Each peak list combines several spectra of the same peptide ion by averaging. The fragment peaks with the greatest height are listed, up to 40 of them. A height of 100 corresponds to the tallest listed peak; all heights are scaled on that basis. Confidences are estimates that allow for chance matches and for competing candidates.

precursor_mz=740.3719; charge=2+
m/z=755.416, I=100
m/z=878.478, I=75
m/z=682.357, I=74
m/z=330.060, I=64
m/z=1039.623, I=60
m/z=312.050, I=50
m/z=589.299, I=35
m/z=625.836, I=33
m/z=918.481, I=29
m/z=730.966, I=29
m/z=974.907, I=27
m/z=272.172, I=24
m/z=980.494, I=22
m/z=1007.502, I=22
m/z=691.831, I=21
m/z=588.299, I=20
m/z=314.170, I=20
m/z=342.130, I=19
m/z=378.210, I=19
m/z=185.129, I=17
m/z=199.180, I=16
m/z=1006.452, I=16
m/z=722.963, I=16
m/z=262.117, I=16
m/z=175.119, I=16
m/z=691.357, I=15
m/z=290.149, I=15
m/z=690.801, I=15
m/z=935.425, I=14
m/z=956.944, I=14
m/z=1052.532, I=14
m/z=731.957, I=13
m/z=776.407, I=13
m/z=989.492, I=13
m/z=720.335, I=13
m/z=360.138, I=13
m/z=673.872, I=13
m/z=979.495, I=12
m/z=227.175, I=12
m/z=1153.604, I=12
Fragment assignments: 682.357 is y5 | 878.478 is y7 +PV | 1007.502 is y8 +E | 360.138 is b3 +EET | 989.492 is y8-H2O | 342.130 is b3-H2O
Call: EETLEPVPYFQK
Confidence: highly likely, 90%
Monoisotopic mass: 1478.7293 Da; Matched intensity: 21%; Backbone bonds with an ion: 4 of 11; Source protein: Uracil phosphoribosyltransferase (upp, P0A8F0); Species: Escherichia coli; Order not fixed by the main ion series: E1-T3, P6-V7, P8-K12

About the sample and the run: Derived from Escherichia coli. Peptide fragmentation: HCD.